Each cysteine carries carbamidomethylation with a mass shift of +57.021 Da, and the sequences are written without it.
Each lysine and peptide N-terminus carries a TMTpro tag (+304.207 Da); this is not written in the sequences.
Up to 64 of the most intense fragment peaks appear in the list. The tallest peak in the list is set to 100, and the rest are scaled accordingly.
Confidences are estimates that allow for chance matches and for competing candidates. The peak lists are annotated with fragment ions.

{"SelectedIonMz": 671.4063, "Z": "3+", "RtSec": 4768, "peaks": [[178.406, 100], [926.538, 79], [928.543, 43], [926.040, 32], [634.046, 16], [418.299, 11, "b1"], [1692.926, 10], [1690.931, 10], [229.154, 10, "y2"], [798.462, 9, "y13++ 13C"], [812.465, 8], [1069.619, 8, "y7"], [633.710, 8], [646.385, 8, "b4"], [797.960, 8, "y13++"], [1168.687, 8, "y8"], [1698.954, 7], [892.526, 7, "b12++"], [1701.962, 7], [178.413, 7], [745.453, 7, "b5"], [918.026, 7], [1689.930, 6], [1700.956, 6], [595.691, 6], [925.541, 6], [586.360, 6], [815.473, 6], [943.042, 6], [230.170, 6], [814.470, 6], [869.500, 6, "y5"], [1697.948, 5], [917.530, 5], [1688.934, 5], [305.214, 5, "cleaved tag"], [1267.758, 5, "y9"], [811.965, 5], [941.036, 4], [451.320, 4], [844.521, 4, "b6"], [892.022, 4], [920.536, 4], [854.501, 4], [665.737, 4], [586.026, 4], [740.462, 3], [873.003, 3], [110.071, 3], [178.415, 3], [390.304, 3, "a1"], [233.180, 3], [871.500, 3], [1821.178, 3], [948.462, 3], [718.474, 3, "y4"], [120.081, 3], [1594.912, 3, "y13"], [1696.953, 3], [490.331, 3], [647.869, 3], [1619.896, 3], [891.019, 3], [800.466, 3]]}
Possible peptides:
* LGGNVVVSLEGKPL + a sodium ion in place of a proton (+21.982 Da) (site open)	90%
Protein: Cofilin-2 (CFL2, Q9Y281); Location: 153-166; Organism: Homo sapiens

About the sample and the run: Sample origin: Homo sapiens. Proteins were proteolysed with trypsin. Instrument: Orbitrap Fusion Lumos; fragmentation: HCD.